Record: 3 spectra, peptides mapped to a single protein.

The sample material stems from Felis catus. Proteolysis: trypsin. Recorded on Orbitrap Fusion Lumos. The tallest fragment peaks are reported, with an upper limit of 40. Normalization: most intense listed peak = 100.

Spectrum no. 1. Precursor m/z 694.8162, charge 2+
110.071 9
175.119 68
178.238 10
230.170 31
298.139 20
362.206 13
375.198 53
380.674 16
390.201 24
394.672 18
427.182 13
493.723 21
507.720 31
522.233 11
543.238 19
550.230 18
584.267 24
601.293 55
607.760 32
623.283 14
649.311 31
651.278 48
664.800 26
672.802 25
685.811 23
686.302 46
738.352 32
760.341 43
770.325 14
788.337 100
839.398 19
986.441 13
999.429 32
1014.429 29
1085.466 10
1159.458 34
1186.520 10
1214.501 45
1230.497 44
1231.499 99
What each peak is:
m/z 175.119: y1+
m/z 375.198: y3+
m/z 601.293: y5+
m/z 738.352: y6+
m/z 839.398: y7+
m/z 999.429: y8+
m/z 390.201: b1+
m/z 550.230: b2+
m/z 651.278: b3+
m/z 788.337: b4+
m/z 394.672: b4++
m/z 1014.429: b6+
m/z 507.720: b6++
m/z 1085.466: b7+
m/z 543.238: b7++
m/z 1214.501: b8+
m/z 607.760: b8++
m/z 584.267: y5-NH3+
m/z 770.325: b4-H2O+
m/z 362.206: a1+
m/z 522.233: a2+
m/z 623.283: a3+
m/z 760.341: a4+
m/z 986.441: a6+
m/z 1186.520: a8+
m/z 685.811: prec-H2O++
m/z 686.302: prec-NH3++
m/z 298.139: int PEA
m/z 427.182: int PEAE
m/z 110.071: imm. H
m/z 230.170: tag ion
Top hit: [TMT6plex]-C[Carbamidomethyl]C[Carbamidomethyl]THPEAER (0.99)

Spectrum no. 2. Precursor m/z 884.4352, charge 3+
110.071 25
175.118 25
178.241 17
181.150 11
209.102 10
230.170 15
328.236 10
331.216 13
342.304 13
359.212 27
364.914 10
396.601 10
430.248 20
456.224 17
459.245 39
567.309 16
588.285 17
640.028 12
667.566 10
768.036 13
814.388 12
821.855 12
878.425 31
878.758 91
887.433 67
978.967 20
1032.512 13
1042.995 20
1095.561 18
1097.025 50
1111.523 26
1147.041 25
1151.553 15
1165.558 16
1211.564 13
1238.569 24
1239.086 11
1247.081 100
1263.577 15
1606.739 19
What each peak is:
m/z 175.118: y1+
m/z 459.245: y3+
m/z 588.285: y4+
m/z 887.433: y7+
m/z 1263.577: y10+
m/z 814.388: y13++
m/z 978.967: y16++
m/z 1042.995: y17++
m/z 1111.523: y18++
m/z 1147.041: y19++
m/z 359.212: b1+
m/z 430.248: b2+
m/z 567.309: b3+
m/z 456.224: b6++
m/z 1095.561: b8+
m/z 1032.512: b16++
m/z 1097.025: b17++
m/z 1165.558: b18++
m/z 1239.086: b19++
m/z 331.216: a1+
m/z 878.425: prec-H2O+++
m/z 878.758: prec-NH3+++
m/z 209.102: int AH
m/z 110.071: imm. H
m/z 230.170: tag ion
Top hit: [TMT6plex]-EAHQSEIAHRFNDLGEEHFR (0.99)

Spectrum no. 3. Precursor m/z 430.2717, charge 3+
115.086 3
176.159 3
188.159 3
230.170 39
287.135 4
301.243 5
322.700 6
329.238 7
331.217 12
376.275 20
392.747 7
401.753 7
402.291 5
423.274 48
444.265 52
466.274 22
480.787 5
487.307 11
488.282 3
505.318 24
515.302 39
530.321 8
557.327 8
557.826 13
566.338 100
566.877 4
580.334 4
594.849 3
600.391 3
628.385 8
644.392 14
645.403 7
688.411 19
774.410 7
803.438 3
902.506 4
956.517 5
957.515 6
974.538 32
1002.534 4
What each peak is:
m/z 376.275: y1+
m/z 505.318: y2+
m/z 423.274: y5++
m/z 480.787: y6++
m/z 329.238: b1+
m/z 444.265: b2+
m/z 515.302: b3+
m/z 628.385: b4+
m/z 392.747: b5++
m/z 644.392: y3-NH3+
m/z 322.700: y3-NH3++
m/z 301.243: a1+
m/z 487.307: a3+
m/z 600.391: a4+
m/z 230.170: tag ion
Top hit: [TMT6plex]-VDALREK[TMT6plex] (0.99)

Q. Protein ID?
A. Albumin (ALB, P49064).

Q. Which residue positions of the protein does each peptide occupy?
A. EAHQSEIAHRFNDLGEEHFR (25-44), VDALREK (206-212), CCTHPEAER (461-469).

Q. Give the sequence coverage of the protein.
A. 36 of 608 residues, which is 6%.